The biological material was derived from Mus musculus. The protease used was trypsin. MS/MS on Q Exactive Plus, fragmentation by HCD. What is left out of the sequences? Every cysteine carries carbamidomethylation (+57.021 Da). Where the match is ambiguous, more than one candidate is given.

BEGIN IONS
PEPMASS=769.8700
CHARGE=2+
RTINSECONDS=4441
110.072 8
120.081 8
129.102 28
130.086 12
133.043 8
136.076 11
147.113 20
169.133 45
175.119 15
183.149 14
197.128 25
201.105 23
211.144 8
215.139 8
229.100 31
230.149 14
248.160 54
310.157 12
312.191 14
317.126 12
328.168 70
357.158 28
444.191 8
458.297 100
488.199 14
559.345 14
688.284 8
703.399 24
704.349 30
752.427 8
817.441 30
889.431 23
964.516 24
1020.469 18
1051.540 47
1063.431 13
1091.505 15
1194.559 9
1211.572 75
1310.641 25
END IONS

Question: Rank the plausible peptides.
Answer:
#1 MPVCSFNGSTPITK - 99%

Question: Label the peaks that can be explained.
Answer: {"458.297": "y4", "1211.572": "y11", "328.168": "b3", "248.160": "y2", "1051.540": "y10", "169.133": "internal PV-CO", "229.100": "b2", "704.349": "y13^2", "817.441": "y8", "129.102": "y1-H2O", "357.158": "internal PVC", "1310.641": "y12", "197.128": "internal PV", "964.516": "y9", "703.399": "y7", "201.105": "a2", "147.113": "y1", "559.345": "y5", "183.149": "internal PI-CO", "230.149": "y2-H2O", "312.191": "internal TPI", "488.199": "b4", "1063.431": "b10-H2O", "310.157": "b3-H2O", "130.086": "y1-NH3", "211.144": "internal PI", "444.191": "internal PVCS", "120.081": "Imm-F", "215.139": "internal IT", "133.043": "Imm-C(cam)"}
Probable second peptide in the scan: MGQMAMGGAMGINNR (2+), giving y1 175.119, b3 317.126, y9 889.431, y10 1020.469, y11 1091.505